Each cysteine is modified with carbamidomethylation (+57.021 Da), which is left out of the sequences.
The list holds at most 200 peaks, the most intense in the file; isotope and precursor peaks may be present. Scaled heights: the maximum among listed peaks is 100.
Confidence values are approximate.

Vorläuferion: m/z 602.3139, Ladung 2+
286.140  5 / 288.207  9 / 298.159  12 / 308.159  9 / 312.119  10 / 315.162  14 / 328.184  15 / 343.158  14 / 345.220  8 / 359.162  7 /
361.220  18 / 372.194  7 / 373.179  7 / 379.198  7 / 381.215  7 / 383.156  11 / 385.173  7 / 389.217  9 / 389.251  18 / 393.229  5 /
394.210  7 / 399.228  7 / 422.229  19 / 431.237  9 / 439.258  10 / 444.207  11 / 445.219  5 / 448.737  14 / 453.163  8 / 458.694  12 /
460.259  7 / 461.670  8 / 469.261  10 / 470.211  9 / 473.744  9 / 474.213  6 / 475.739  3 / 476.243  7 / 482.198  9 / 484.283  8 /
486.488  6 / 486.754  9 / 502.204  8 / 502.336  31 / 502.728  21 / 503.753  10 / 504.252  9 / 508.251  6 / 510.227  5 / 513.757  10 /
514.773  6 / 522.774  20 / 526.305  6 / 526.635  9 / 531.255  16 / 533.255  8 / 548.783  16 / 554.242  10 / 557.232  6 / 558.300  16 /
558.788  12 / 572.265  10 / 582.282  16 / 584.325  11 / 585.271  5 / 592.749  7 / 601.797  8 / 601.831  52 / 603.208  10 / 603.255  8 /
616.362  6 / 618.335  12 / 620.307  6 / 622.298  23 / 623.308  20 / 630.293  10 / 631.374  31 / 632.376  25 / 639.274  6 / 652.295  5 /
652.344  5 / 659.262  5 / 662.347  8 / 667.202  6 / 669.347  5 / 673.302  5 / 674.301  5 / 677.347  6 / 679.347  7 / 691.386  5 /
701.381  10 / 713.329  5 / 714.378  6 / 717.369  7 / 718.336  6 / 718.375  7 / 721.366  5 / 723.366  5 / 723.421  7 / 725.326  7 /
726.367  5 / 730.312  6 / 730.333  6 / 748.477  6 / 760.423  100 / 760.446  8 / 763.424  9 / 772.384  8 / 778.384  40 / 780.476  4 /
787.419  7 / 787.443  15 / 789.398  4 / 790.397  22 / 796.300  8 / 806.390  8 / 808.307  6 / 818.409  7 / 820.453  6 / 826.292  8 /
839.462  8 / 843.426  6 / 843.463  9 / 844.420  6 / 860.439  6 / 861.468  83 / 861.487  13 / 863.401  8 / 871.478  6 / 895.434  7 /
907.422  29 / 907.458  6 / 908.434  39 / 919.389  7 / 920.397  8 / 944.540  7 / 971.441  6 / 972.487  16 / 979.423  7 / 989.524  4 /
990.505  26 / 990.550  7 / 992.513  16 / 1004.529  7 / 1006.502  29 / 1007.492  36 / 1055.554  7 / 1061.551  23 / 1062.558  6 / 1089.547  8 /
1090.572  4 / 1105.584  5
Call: AAAETEELTLR
P(correct): 99%
Close rivals: n/a
Mods: none
Monoisotopic mass: 1202.6143 Da
Cleavages seen: 8 of 10
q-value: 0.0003
From protein: DNA repair protein RecN (CCNA_02062, A0A0H3C835)
Protein positions: 184-194
Organism: Caulobacter vibrioides
Measured neutral mass: 1202.613 Da
Stretches of unproven order: L10-R11
Interpreted peaks: y(2)+ 288.207, y(3)+ 389.251, y(4)+ 502.336, y(5)+ 631.374, y(6)+ 760.423, y(7)+ 861.468, y(7)++ 431.237, y(8)+ 990.505, y(9)+ 1061.551, b(4)+ 343.158, b(5)+ 444.207, y(6)-NH3++ 372.194, y(7)-H2O+ 843.463, y(7)-H2O++ 422.229, y(8)-H2O+ 972.487, y(8)-H2O++ 486.754, y(9)-NH3++ 522.774, y(5)+ iso1 632.376, y(9)+ iso1 1062.558
Apparently also in the isolation window: VVVEGVNM[+15.9949]VSR, charge 2, m/z 602.82; its peaks: y(3)+ 361.220, y(4)+ 508.251, y(5)+ 622.298, y(6)+ 721.366, y(7)+ 778.384, b(8)+ 844.420, y(9)+ 1006.502

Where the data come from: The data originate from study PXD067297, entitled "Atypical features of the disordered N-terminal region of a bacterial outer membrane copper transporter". Source species: Caulobacter vibrioides NA1000. Sample details: strain: NA1000; medium: PYE. Digestion was done with trypsin. The data come from timsTOF Pro.